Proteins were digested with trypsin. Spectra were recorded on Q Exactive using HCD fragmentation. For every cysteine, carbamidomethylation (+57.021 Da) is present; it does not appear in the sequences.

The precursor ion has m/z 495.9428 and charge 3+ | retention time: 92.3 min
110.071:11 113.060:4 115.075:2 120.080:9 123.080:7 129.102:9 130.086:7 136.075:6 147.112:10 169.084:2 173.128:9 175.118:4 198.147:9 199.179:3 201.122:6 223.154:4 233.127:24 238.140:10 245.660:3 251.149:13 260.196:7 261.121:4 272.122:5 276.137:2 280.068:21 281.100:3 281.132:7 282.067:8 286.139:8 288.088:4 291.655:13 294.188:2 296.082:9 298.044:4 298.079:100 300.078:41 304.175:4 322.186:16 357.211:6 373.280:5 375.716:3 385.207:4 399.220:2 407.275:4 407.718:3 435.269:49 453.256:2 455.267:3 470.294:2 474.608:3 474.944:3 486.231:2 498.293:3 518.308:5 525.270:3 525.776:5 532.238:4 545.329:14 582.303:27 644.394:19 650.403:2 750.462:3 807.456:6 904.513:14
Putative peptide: HLALM[Oxidation]PYVGDLLK
Match confidence: confident
Mods: oxidation on M5; Calculated mass: 1484.8061 Da; Precursor error: +0.3 ppm; Matched intensity: 46%; Bonds covered: 10 of 12; Neutral mass: 1484.807 Da; Residues whose order the peaks leave open: H1-L2, G9-D10
Peaks accounted for:
110.071 11 imm H
113.060 4 unknown
115.075 2 unknown
120.080 9 unknown
123.080 7 unknown
129.102 9 y1-H2O
130.086 7 y1-NH3
136.075 6 imm Y
147.112 10 y1
169.084 2 unknown
173.128 9 unknown
175.118 4 unknown
198.147 9 unknown
199.179 3 unknown
201.122 6 unknown
223.154 4 a2
233.127 24 unknown
238.140 10 unknown
245.660 3 unknown
251.149 13 b2
260.196 7 y2
261.121 4 unknown
272.122 5 VGD internal
276.137 2 unknown
280.068 21 unknown
281.100 3 unknown
281.132 7 unknown
282.067 8 unknown
286.139 8 GDL internal
288.088 4 unknown
291.655 13 b5++
294.188 2 a3
296.082 9 unknown
298.044 4 unknown
298.079 100 unknown
300.078 41 unknown
304.175 4 b3-H2O
322.186 16 b3
357.211 6 unknown
373.280 5 y3
375.716 3 unknown
385.207 4 VGDL internal
399.220 2 GDLL internal
407.275 4 a4
407.718 3 unknown
435.269 49 b4
453.256 2 unknown
455.267 3 unknown
470.294 2 y4-H2O
474.608 3 prec-CH4SO+++
474.944 3 prec-CH4SO+++ M+1
486.231 2 unknown
498.293 3 unknown
518.308 5 b5-CH4SO
525.270 3 unknown
525.776 5 unknown
532.238 4 PYVGD internal
545.329 14 y5
582.303 27 b5
644.394 19 y6
650.403 2 unknown
750.462 3 unknown
807.456 6 y7
904.513 14 y8